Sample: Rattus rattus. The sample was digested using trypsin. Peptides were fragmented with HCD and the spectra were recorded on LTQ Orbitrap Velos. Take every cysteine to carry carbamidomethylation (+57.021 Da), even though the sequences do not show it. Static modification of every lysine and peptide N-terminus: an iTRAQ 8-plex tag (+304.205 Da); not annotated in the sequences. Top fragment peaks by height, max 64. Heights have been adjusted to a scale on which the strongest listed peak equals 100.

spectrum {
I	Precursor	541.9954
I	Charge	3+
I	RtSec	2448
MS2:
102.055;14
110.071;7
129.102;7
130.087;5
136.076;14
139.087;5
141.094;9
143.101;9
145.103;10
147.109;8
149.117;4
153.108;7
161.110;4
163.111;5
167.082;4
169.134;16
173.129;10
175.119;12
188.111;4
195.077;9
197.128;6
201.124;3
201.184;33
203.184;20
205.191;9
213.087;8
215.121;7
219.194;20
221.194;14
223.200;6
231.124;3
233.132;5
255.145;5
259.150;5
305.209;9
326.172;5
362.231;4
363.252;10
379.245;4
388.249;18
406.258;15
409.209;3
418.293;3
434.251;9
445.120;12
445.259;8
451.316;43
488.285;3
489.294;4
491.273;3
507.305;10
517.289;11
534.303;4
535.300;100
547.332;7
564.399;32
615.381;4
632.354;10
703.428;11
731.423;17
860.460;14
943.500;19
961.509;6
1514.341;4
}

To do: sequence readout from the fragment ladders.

Given a precursor m/z of 541.9954 and a charge of 3+, the neutral mass equals 1622.964 Da.

b ladder as read from the N-terminus, with a proton (1.007) as the base:
b1 406.258: +405.251 = T with the terminal +304.21
b2 535.300: +129.042 = E
b3 632.354: +97.054 = P
b4 731.423: +99.069 = V
b5 860.460: +129.037 = E
b6 961.509: +101.049 = T
Beyond the last b ion, up to the whole peptide (MH+, less water): 644.45 = a gap, left open

Combined: TEPVET[644.45]. These steps give only the mass of each gap.

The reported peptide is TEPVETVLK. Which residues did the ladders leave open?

644.45 = VLK(+304.21) (calculated 644.453)
The whole peptide comes to 1622.970 Da, against 1622.964 measured.

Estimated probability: 0.99
Fragment matches: 451.316 = y1+, 564.399 = y2+, 406.258 = b1+, 535.300 = b2+, 632.354 = b3+, 731.423 = b4+, 860.460 = b5+, 961.509 = b6+, 517.289 = b2-H2O+, 943.500 = b6-H2O+, 507.305 = a2+, 703.428 = a4+, 326.172 = int EPV, 102.055 = imm. E, 305.209 = whole tag